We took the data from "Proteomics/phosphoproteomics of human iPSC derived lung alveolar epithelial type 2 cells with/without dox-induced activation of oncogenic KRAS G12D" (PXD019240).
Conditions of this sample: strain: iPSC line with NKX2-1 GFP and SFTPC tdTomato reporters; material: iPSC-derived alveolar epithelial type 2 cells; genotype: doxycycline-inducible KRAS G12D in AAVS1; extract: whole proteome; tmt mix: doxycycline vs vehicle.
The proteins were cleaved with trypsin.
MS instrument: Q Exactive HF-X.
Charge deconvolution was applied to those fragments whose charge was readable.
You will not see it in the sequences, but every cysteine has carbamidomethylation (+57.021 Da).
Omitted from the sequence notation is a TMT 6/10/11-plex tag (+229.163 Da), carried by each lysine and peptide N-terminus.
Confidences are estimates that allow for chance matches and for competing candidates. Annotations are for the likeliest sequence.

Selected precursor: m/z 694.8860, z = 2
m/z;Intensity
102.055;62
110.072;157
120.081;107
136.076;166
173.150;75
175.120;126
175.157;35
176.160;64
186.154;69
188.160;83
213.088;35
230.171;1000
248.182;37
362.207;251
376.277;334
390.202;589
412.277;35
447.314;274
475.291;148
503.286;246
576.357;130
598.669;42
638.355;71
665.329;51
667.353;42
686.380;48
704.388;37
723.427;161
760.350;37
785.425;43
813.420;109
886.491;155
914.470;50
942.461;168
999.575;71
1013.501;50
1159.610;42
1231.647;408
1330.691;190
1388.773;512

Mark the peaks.
102.055 imm E; 120.081 imm F; 136.076 imm Y; 230.171 intact tag; 362.207 a1; 376.277 y1; 390.202 b1; 447.314 y2; 475.291 a2; 503.286 b2; 576.357 y3; 638.355 a3; 686.380 p-17^2; 723.427 y4; 785.425 a4; 813.420 b4; 886.491 y5; 914.470 a5; 942.461 b5; 999.575 y6; 1013.501 b6; 1388.773 p

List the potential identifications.
CIYFEAK [0.99]

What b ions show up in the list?
b1, b2, b4, b5 and b6.

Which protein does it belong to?
Ribosome biogenesis protein BRX1 homolog (BRIX1, Q8TDN6), residues 115 to 121.

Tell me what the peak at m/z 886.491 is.
The peak at m/z 886.491 is y5: the last 5 residues (YFEAK), charge 1+.